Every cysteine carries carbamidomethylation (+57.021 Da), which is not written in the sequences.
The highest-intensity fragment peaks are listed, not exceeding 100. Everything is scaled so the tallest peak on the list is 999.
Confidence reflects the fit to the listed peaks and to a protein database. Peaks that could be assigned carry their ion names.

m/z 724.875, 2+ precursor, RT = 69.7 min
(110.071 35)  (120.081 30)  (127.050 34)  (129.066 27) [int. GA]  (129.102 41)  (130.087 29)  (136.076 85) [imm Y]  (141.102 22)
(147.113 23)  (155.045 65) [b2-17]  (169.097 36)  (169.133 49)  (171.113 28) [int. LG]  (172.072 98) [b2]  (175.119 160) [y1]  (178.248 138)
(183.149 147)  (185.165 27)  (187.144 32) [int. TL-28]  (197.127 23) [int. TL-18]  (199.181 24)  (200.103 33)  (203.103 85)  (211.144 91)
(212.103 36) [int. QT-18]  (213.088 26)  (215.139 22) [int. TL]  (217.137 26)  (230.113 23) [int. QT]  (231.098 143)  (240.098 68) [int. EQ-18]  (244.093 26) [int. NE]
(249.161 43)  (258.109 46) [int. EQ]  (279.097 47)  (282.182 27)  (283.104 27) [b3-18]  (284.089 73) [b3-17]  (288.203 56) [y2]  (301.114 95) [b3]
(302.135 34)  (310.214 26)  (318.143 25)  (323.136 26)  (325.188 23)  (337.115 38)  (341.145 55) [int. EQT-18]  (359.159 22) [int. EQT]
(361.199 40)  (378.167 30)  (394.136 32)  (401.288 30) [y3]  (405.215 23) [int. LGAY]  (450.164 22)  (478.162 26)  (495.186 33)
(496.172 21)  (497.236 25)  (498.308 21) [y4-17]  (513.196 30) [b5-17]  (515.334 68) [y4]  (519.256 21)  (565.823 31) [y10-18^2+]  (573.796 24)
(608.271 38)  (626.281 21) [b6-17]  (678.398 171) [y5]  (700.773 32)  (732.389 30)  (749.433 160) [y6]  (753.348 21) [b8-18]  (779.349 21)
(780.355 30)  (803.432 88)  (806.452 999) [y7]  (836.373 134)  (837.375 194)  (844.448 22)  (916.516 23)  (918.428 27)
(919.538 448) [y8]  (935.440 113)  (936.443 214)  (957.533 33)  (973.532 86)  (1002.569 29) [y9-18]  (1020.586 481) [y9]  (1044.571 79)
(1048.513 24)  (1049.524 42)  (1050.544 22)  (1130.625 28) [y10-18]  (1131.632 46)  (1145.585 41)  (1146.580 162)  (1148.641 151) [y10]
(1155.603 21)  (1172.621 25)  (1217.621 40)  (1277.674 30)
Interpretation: GNEQTLGAYNLLR (probable)
Mods: none; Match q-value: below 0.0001; Measured neutral mass: 1447.735 Da
Probable second peptide in the scan: TEAPIVGTGMEWR (2+, m/z 723.86): 231.098: b2 | 302.135: b3 | 361.199: y2 | 779.349: y6 | 836.373: y7 | 935.440: y8 | 1145.585: y10

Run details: Material from Moorella thermoacetica ATCC 39073 was analysed. Sample details: strain: ATCC 39073. Proteins were subjected to digestion with trypsin. Fragmentation was carried out by HCD, with Orbitrap Fusion Lumos as the instrument.